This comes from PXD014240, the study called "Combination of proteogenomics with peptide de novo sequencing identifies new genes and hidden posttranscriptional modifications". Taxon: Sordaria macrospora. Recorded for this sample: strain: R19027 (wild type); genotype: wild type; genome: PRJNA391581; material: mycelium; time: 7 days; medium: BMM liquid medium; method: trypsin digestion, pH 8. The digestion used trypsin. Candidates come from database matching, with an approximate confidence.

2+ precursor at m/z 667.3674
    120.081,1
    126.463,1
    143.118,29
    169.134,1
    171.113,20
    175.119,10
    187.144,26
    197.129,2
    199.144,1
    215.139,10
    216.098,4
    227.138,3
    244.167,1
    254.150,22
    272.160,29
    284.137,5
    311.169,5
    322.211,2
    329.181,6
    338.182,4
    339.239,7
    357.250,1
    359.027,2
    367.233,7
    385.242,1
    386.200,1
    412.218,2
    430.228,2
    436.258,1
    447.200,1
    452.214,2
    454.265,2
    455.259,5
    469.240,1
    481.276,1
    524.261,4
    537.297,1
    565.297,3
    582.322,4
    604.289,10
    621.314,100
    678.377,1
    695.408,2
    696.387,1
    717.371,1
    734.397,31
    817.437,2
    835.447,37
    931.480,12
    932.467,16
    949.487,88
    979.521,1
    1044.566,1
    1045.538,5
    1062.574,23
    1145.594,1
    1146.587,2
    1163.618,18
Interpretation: GITLNTLPWYR
How sure: 0.99
Modifications: none
Error: +0.9 ppm
Explained intensity: 93%
Cleavages seen: 9 of 10
Protein match: Alpha-mannosidase (SMACR_00353, A0A8S8ZHH8)
Location: 665-675
Taxon: Sordaria macrospora
Order not shown by the fragments: G1-I2
Peak assignments: 143.118 -> a2, 171.113 -> b2, 175.119 -> y1, 187.144 -> internal IT-CO, 197.129 -> internal IT-H2O, 215.139 -> internal IT, 216.098 -> internal NT, 244.167 -> a3, 254.150 -> b3-H2O, 272.160 -> b3, 284.137 -> internal PW, 311.169 -> internal TLN-H2O, 329.181 -> internal TLN, 338.182 -> y2, 357.250 -> a4, 367.233 -> b4-H2O, 385.242 -> b4, 430.228 -> internal TLNT, 447.200 -> internal PWY, 481.276 -> b5-H2O, 524.261 -> y3, 604.289 -> y4-NH3, 621.314 -> y4, 695.408 -> b7-H2O, 696.387 -> b7-NH3, 717.371 -> y5-NH3, 734.397 -> y5, 817.437 -> y6-H2O, 835.447 -> y6, 931.480 -> y7-H2O, 932.467 -> y7-NH3, 949.487 -> y7, 979.521 -> b9-NH3, 1044.566 -> y8-H2O, 1045.538 -> y8-NH3, 1062.574 -> y8, 1146.587 -> y9-NH3, 1163.618 -> y9